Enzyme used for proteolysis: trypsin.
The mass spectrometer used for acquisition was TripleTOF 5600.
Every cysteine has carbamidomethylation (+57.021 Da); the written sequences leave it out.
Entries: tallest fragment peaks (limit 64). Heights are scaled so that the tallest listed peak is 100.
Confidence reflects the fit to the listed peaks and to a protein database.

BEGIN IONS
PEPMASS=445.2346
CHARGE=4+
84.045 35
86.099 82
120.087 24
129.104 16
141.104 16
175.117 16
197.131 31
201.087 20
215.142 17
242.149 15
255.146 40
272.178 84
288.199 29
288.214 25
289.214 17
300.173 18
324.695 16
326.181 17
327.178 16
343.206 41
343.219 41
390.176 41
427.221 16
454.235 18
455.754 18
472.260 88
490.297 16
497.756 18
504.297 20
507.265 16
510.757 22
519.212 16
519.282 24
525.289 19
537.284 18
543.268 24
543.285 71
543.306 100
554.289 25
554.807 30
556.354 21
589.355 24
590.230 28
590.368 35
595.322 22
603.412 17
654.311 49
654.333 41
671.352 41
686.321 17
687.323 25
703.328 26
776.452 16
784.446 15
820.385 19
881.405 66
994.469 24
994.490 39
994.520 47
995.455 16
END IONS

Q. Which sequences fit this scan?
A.
1) YKPYEEALLQAEAPR: 99%

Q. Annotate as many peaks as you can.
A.
ion	m/z
immonium E-18	84.045
immonium L/I	86.099
y1	175.117
y2-17	255.146
y3-17	326.181
y6-18^2	327.178
y3	343.206
y4-18	454.235
y4	472.260
b8^2	497.756
PYEE internal	519.212
y5	543.285
b9^2	554.289
y6-17	654.311
y6	671.352
PYEEAL internal	703.328
y7	784.446
b7	881.405
b8	994.490